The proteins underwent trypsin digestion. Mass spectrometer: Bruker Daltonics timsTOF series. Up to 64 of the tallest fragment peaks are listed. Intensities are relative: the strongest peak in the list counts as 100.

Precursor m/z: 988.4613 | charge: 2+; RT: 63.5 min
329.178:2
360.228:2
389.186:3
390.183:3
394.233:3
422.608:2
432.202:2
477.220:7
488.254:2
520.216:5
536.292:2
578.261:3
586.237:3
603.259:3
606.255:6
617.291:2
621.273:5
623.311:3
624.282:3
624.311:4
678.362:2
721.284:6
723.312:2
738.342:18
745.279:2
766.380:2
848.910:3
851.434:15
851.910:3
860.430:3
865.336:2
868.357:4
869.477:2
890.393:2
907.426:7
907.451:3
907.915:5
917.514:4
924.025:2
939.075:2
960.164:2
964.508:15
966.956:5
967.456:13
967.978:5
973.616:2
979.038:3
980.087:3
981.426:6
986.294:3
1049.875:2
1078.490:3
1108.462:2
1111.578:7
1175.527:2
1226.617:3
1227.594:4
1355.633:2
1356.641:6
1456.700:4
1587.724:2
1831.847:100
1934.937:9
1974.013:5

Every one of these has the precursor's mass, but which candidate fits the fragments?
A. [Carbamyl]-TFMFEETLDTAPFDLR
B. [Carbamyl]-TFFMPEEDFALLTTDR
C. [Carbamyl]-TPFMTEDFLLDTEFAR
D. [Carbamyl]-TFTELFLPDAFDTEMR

The answer is C. Matched ions (b and y): 1 for A, 1 for B, 14 for C and 1 for D.

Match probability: 0.90
Labelled peaks: 623.311 y5; 738.342 y6; 851.434 y7; 964.508 y8; 1111.578 y9; 1226.617 y10; 1355.633 y11; 1456.700 y12; 1587.724 y13; 1831.847 y15; 389.186 b3; 520.216 b4; 621.273 b5; 865.336 b7; 907.426 y15-18^2; 907.915 y15-17^2; 603.259 b5-18; 606.255 internal-PFMTE; 721.284 internal-PFMTED